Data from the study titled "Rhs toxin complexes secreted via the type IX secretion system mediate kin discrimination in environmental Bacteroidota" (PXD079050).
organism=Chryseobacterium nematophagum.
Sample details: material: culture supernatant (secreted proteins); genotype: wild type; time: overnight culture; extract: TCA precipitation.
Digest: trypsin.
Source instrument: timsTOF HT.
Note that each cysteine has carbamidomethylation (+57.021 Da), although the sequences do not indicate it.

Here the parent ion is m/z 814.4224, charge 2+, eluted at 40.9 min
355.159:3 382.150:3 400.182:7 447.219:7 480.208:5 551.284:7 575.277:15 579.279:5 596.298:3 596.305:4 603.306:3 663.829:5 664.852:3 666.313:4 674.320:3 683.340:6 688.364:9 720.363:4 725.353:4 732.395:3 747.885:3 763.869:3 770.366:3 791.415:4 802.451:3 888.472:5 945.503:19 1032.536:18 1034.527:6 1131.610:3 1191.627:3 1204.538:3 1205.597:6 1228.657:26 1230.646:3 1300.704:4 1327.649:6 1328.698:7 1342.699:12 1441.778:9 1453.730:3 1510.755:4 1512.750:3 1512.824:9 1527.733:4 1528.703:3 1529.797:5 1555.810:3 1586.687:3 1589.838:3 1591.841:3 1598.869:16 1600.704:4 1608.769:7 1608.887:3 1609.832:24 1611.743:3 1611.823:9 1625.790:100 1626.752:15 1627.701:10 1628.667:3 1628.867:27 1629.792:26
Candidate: GLDNPVSGSILGADNAK
Confidence in the match: secure, 99%
Modified residues: none
Elemental formula: C68H114N20O26
Calculated monoisotopic mass: 1626.8213 Da
Error: +5.5 ppm
Matched intensity: 28%
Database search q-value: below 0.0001
Measured neutral mass: 1626.830 Da
Order not shown by the fragments: G1-D3, S9-I10, G12-A13, D14-K17
Interpreted peaks:
355.159 3 ?
382.150 3 ?
400.182 7 b4
447.219 7 y4
480.208 5 b5-NH3
551.284 7 ?
575.277 15 y6
579.279 5 b6-NH3
596.298 3 ?
596.305 4 b6
603.306 3 ?
663.829 5 ?
664.852 3 ?
666.313 4 b7-NH3
674.320 3 ?
683.340 6 b7
688.364 9 y7
720.363 4 y15-H2O(2+)
725.353 4 ?
732.395 3 ?
747.885 3 ?
763.869 3 ?
770.366 3 ?
791.415 4 ?
802.451 3 ?
888.472 5 y9
945.503 19 y10
1032.536 18 y11
1034.527 6 ?
1131.610 3 y12
1191.627 3 ?
1204.538 3 ?
1205.597 6 ?
1228.657 26 y13
1230.646 3 ?
1300.704 4 ?
1327.649 6 ?
1328.698 7 ?
1342.699 12 y14
1441.778 9 ?
1453.730 3 ?
1510.755 4 ?
1512.750 3 ?
1512.824 9 ?
1527.733 4 ?
1528.703 3 ?
1529.797 5 ?
1555.810 3 ?
1586.687 3 ?
1589.838 3 ?
1591.841 3 ?
1598.869 16 ?
1600.704 4 ?
1608.769 7 ?
1608.887 3 ?
1609.832 24 ?
1611.743 3 ?
1611.823 9 ?
1625.790 100 ?
1626.752 15 ?
1627.701 10 ?
1628.667 3 ?
1628.867 27 ?
1629.792 26 ?